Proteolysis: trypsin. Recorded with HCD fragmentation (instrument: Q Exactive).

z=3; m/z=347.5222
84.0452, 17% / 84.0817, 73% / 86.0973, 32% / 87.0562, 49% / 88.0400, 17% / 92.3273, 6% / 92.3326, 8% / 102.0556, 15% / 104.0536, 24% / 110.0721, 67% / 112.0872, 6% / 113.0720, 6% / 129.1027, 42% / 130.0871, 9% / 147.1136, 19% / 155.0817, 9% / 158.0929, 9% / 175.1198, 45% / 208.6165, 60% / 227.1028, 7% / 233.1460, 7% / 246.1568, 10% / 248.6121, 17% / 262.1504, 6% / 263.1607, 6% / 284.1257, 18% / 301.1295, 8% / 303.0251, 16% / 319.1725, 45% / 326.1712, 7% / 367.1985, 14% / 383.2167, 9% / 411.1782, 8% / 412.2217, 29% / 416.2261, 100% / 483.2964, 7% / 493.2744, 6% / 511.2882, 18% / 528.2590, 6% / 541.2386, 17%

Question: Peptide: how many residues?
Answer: Number of residues: 10.

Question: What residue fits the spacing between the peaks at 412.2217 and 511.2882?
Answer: Observed difference: 99.0665. Matching residue: valine (V). Residue mass: 99.0684.

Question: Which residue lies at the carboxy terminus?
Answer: Residue: arginine (R).

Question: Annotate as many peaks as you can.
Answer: y1 at 175.1198, y2 at 262.1504, y3 at 319.1725, y4 at 416.2261, y4(2+) at 208.6165, b4 at 412.2217, b5 at 511.2882, y1-NH3 at 158.0929, b5-H2O at 493.2744, a5 at 483.2964, internal GPE at 284.1257, internal PEV at 326.1712, imm(E-H2O) at 84.0452, imm(K-NH3) at 84.0817, imm(N) at 87.0562, imm(E) at 102.0556, imm(R-NH3) at 112.0872

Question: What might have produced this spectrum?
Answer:
#1 KGPEVNPGSR, probability 0.99

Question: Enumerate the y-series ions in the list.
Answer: y1, y2, y3 and y4.

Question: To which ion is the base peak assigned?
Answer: The annotation at m/z 416.2261 is y4, which stands for the last 4 residues (PGSR), charge 1+.

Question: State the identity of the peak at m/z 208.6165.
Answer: The peak at m/z 208.6165 is assigned to y4(2+), which represents the last 4 residues (PGSR), charge 2+.